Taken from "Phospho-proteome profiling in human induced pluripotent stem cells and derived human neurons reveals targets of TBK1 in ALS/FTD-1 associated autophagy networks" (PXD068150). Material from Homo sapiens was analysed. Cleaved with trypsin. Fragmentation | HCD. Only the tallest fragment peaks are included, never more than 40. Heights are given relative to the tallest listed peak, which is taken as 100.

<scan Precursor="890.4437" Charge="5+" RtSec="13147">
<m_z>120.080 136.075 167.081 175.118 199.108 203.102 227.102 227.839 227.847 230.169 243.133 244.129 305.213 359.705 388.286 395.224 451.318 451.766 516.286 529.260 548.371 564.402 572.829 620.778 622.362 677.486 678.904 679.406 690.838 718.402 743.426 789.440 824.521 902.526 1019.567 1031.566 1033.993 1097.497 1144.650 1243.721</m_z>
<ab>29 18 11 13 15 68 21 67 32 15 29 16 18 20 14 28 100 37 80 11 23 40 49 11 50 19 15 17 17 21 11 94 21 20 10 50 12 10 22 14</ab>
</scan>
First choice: [+304.2071]-VAGEGALELVLEAAGAPTSTAAPEAGEDEGPPS[+79.9663]PGK[+304.2071]TEPS (0.85); alternatively something else (0.15)
PTMs: a TMTpro tag on the N-terminus, phosphorylation on S33 and a TMTpro tag on K36 | Chemical formula: C176[13C]14H306N43[15N]4O72P | Error: +0.1 ppm | Matched intensity: 32% | Source protein: DNL-type zinc finger protein (DNLZ, Q5SXM8) | Order taken from the database: V1-G5, L11-G30, P31-S33, P34-E38, P39-S40
Marked peaks:
- 203.102: y2
- 244.129: internal TAA
- 305.213: whole tag
- 529.260: internal PTSTAA
- 690.838: y10++
- 718.402: b5
- 789.440: b6
- 902.526: b7
- 1019.567: y7
- 1031.566: b8
- 1033.993: y18-H3PO4++
- 1144.650: b9
- 1243.721: b10